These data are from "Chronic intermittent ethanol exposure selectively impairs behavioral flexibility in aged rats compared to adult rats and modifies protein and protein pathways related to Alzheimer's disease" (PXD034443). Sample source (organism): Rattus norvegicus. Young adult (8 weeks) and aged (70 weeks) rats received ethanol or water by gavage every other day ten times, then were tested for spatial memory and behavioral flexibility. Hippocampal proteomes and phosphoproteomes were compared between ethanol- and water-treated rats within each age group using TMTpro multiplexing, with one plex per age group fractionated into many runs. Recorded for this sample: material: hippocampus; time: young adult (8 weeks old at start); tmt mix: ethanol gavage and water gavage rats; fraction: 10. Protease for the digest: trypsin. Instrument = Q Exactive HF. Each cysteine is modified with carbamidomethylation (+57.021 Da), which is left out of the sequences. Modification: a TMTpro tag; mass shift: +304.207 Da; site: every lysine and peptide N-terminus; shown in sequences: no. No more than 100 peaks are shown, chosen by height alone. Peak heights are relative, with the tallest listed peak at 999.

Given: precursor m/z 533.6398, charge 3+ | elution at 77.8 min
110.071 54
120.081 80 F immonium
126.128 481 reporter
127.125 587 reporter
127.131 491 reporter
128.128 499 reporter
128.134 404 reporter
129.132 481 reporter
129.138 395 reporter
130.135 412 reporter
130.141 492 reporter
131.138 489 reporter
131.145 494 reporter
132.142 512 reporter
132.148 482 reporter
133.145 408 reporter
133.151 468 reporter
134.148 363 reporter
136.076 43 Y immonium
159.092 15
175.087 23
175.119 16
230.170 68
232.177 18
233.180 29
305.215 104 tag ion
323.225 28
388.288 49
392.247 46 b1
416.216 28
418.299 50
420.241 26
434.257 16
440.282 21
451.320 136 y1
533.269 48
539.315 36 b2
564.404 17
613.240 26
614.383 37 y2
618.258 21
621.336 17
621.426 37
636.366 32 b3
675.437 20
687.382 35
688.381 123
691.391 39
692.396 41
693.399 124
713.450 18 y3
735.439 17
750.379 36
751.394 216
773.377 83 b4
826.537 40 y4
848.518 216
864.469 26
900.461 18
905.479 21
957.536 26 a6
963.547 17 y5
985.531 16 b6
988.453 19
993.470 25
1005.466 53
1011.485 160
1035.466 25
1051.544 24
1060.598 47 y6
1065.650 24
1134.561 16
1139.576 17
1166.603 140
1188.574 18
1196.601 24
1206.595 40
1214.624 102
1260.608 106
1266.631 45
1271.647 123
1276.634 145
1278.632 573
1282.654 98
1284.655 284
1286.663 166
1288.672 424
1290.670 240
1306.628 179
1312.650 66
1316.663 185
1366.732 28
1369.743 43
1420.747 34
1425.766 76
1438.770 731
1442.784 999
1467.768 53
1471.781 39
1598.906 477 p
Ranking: {"SFPDIVYK with a sodium ion in place of a proton (+21.982 Da); the site is not settled": 0.40}
Precursor neutral mass: 1597.898 Da